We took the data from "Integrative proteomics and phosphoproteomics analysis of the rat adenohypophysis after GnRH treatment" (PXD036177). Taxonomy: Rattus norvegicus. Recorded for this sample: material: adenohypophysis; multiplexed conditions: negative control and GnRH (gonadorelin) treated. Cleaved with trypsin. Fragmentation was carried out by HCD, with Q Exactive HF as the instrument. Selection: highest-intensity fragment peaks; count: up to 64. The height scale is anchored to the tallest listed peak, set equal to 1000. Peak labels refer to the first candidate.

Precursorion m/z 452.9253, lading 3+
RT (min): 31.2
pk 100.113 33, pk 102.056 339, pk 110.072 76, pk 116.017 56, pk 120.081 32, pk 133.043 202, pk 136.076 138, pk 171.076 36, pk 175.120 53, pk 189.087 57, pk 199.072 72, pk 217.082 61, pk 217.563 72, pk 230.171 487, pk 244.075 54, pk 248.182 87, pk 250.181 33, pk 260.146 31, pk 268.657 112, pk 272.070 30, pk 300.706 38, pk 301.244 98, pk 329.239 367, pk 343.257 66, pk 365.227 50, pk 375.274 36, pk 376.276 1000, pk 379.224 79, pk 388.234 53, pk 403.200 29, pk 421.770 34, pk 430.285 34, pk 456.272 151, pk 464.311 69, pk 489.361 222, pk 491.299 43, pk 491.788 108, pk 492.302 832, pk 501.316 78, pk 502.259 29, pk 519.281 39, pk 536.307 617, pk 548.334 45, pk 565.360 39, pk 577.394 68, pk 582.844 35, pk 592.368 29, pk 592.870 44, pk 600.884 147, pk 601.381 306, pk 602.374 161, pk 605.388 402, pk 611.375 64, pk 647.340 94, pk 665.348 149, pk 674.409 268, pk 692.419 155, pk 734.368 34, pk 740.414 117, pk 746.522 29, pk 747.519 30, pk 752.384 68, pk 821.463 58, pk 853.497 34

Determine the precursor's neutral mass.
1355.754 Da. Working: subtract the proton mass 1.00728 from the m/z, then multiply by 3.

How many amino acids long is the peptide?
Residues: 7.

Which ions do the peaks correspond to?
376.276 is y1+ +K[TMT6plex], 536.307 is y2+ +C[Carbamidomethyl], 268.657 is y2++, 665.348 is y3+ +E, 752.384 is y4+ +S, 329.239 is b1+ +[TMT6plex]-V, 492.302 is b2+ +Y, 605.388 is b3+ +L, 692.419 is b4+ +S, 821.463 is b5+ +E, 519.281 is y2-NH3+, 260.146 is y2-NH3++, 647.340 is y3-H2O+, 734.368 is y4-H2O+, 674.409 is b4-H2O+, 301.244 is a1+, 464.311 is a2+, 577.394 is a3+, 189.087 is internal SE-CO, 199.072 is internal SE-H2O, 217.082 is internal SE, 102.056 is E immonium, 133.043 is C(cam) immonium, 136.076 is Y immonium, 230.171 is tag ion

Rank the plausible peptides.
  [TMT6plex]-VYLSEC[Carbamidomethyl]K[TMT6plex] 0.99

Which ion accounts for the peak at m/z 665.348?
What appears at m/z 665.348 is y3+, namely the last 3 residues (ECK), charge 1+.

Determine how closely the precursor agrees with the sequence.
The theoretical m/z is 452.9248, which gives an error of +1.2 ppm.